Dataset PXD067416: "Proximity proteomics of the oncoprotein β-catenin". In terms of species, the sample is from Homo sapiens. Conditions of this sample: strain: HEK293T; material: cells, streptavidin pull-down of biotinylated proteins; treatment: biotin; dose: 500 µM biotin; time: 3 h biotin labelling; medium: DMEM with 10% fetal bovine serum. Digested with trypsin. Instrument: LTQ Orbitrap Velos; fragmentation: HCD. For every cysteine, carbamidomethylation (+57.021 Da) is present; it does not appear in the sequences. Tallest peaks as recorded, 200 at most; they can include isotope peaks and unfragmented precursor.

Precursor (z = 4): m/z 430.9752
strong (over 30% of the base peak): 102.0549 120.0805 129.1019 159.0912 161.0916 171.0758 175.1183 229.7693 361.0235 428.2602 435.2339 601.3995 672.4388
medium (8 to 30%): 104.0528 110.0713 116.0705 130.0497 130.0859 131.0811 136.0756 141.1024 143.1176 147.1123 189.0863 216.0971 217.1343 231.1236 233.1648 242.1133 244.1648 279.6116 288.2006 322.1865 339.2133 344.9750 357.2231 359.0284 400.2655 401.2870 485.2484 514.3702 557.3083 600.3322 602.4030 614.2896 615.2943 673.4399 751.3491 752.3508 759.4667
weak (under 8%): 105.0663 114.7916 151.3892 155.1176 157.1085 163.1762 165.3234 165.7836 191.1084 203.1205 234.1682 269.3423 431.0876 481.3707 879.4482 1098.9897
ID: RISAEDGLKHEYFR
Conf.: 0.99
Backbone bonds with an ion: 8 of 13
Observed mass: 1719.872 Da
Order not shown by the fragments: R1-S3, E5-L8
Annotation:
- E immonium, 102.05
- H immonium, 110.07
- F immonium, 120.08
- Y immonium, 136.08
- y(1)-H2O, 157.11
- y(1), 175.12
- y(2), 322.19
- b(3)-H2O, 339.21
- b(3), 357.22
- a(4), 400.27
- b(4), 428.26
- y(3), 485.25
- y(4), 614.29
- y(4) isotope, 615.29
- y(5), 751.35
- y(5) isotope, 752.35
- y(6), 879.45